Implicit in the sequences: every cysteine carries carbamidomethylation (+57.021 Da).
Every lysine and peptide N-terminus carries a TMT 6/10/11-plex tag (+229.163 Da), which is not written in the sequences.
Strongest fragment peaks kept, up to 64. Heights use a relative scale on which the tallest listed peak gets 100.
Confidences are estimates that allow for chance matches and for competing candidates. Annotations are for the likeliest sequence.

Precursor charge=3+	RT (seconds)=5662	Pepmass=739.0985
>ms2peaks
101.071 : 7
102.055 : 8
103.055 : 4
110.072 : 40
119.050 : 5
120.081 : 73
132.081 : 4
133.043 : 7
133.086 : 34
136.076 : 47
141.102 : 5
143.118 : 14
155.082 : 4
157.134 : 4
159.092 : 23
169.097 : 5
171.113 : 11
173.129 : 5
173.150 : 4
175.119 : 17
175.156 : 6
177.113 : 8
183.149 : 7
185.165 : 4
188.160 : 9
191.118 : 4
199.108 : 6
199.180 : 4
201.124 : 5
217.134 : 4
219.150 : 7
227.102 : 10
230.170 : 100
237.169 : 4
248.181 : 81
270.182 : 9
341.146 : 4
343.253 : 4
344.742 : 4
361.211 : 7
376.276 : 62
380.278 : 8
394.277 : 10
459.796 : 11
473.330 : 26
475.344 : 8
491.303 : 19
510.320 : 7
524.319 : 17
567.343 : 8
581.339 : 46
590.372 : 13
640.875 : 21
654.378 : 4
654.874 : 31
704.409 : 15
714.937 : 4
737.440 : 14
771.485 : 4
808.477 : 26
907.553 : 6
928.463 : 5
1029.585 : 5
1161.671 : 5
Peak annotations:
- whole tag, 230.170
- Imm-F, 120.081
- y1, 376.276
- b6(2+), 581.339
- b7(2+), 654.874
- y5, 808.477
- y2, 491.303
- b5(2+), 524.319
- b8(2+), 704.409
- y4, 737.440
- y3, 590.372
- b4(2+), 459.796
- b3(2+), 394.277
- Imm-E, 102.055
- y6, 907.553
- b6, 1161.671
- b2(2+), 344.742
Top candidate: KTVMENFVAFVDK
Reliability: confident
PTMs: only the fixed ones; Molecular formula: C94[13C]12H170N19[15N]3O26S; Mass error: +2.1 ppm; Observed mass: 2214.274 Da; Cleavage: one end was not made by the enzyme

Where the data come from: Species: Bos taurus. Conditions of this sample: material: serum. Digestion enzyme: trypsin. Run on Q Exactive.